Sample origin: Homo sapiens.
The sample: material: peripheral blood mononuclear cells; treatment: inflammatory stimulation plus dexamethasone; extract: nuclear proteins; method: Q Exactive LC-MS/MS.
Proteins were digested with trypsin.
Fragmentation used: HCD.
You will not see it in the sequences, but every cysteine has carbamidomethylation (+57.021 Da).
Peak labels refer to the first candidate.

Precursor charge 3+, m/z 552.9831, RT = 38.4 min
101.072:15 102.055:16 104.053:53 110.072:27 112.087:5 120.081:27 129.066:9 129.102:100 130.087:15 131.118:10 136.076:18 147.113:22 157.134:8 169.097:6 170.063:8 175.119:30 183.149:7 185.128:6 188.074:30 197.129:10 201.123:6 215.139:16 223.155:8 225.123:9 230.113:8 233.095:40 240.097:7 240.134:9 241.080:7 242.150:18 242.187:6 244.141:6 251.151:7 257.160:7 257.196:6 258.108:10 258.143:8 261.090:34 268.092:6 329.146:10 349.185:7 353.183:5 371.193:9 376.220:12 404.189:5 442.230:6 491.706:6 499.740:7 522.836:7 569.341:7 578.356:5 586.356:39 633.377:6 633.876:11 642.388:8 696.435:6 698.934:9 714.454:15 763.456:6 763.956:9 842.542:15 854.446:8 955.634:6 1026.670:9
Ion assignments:
m/z 147.113: y1 +K
m/z 376.220: y3 +TQ
m/z 586.356: y5 +PL
m/z 714.454: y6 +K
m/z 842.542: y7 +K
m/z 955.634: y8 +I
m/z 1026.670: y9 +A
m/z 578.356: y10++ +E
m/z 642.388: y11++ +Q
m/z 698.934: y12++ +I
m/z 763.456: y13++ +E
m/z 261.090: b2 +ME
m/z 129.102: y1-H2O
m/z 130.087: y1-NH3
m/z 257.160: y2-H2O
m/z 258.143: y2-NH3
m/z 696.435: y6-H2O
m/z 633.377: y11-H2O++
m/z 633.876: y11-NH3++
m/z 233.095: a2
m/z 329.146: int. QEA
m/z 353.183: int. EIQ-H2O
m/z 371.193: int. EIQ
m/z 442.230: int. IQEA
m/z 101.072: Imm-Q
m/z 102.055: Imm-E
m/z 104.053: Imm-M
m/z 763.956: y13++ 13C
Leading candidate: MEIQEAIKKPLTQK 99%
Share of listed intensity explained: 57% | Bonds covered: 11 of 13 | Protein's organism: Homo sapiens | Stretches of unproven order: P10-L11, T12-Q13